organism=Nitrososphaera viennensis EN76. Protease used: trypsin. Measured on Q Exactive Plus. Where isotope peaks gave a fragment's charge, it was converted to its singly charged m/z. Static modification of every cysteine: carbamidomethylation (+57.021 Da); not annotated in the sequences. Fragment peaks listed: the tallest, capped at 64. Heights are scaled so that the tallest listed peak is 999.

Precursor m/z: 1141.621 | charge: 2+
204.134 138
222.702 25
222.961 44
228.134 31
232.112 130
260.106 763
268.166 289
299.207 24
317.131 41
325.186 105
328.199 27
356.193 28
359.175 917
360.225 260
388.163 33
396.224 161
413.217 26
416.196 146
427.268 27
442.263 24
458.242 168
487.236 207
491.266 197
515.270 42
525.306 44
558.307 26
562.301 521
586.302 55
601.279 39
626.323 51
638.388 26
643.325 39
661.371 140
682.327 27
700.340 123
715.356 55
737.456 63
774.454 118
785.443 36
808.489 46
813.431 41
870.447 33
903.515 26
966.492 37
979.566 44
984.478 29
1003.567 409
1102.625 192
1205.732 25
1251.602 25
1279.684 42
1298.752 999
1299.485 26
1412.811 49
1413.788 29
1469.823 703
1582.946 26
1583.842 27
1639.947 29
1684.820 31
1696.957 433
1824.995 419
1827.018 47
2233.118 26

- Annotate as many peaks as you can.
  y2 (204.134), y4 (360.225), y5 (491.266), y6 (562.301), y7 (661.371), y8 (774.454), y10 (1003.567), y11 (1102.625), y13 (1298.752), y14 (1412.811), y15 (1469.823), y18 (1696.957), y20 (1824.995), b2 (260.106), b3 (359.175), b4 (458.242), b5 (515.270), b6 (586.302), b7 (643.325), b8 (700.340), b9 (813.431), b10 (870.447), b14 (1279.684), b8-H2O (682.327), b11-H2O (966.492), a2 (232.112), a6 (558.307), VGA internal (228.134), CVVG internal (416.196), VTQL internal (442.263), PVVTQ internal (525.306), PVVTQL internal (638.388)

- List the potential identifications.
  VCVVGAGGIGNPVVTQLVAMGVGK
Posterior probability: 0.99

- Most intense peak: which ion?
  m/z 1298.752 corresponds to y13, i.e. the last 13 residues (PVVTQLVAMGVGK), charge 1+.

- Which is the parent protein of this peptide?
  Putative molybdopterin biosynthesis protein MoeB (NVIE_020560, A0A060HS36), residues 125 to 148.